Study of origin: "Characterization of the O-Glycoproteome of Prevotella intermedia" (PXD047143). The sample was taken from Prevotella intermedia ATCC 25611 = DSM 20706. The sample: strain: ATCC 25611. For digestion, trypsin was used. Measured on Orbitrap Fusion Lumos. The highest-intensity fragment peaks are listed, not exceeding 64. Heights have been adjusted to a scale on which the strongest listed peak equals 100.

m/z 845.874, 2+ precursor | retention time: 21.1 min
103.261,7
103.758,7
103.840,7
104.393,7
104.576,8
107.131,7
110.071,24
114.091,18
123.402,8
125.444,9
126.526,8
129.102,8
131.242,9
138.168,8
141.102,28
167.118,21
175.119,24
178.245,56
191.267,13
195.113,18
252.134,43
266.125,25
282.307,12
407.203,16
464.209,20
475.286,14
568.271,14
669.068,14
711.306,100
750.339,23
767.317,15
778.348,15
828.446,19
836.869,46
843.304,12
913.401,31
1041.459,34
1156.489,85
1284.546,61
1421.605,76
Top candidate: [+42.0106]-VQHQDQYTNASSDR (confidence 65%)
Measured neutral mass: 1689.733 Da
Peak labels:
imm H 110.071
a1 114.091
y1 175.119
b2-H2O 252.134
internal-QH 266.125
b3 407.203
y4 464.209
y12++ 711.306
y7 750.339
b6 778.348
precursor-H2O++ 836.869
y8 913.401
y9 1041.459
y11 1284.546
y12 1421.605